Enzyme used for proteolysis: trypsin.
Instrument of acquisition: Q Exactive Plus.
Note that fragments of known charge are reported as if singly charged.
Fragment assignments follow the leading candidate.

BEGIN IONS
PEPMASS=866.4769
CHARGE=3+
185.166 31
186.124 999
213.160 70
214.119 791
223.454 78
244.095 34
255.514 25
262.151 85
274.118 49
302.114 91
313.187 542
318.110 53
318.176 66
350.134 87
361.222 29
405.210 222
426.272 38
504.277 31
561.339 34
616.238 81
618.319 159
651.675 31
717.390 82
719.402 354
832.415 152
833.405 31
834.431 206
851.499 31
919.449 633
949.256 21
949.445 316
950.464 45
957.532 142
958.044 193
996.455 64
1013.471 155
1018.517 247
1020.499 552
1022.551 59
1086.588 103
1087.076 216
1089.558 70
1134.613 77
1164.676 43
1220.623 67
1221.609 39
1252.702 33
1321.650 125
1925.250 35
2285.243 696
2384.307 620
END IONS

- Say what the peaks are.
  y2+ +SR at 262.15 | y3+ +V at 361.22 | y5+ +SL at 561.34 | y7+ +GT at 719.40 | y8+ +D at 834.43 | y9+ +D at 949.45 | y10+ +A at 1020.50 | y12+ +SL at 1220.62 | y13+ +T at 1321.65 | y18++ at 957.53 | y20++ +EE at 1086.59 | y21+ +L at 2285.24 | y22+ +V at 2384.31 | b2+ +NV at 214.12 | b3+ +V at 313.19 | b4+ +L at 426.27 | y21-NH3++ at 1134.61 | a2+ at 186.12 | int(VL-CO) at 185.17 | int(VL) at 213.16

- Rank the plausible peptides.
  NVVLEEPIRIITSLADDGTSLVSR (near certain)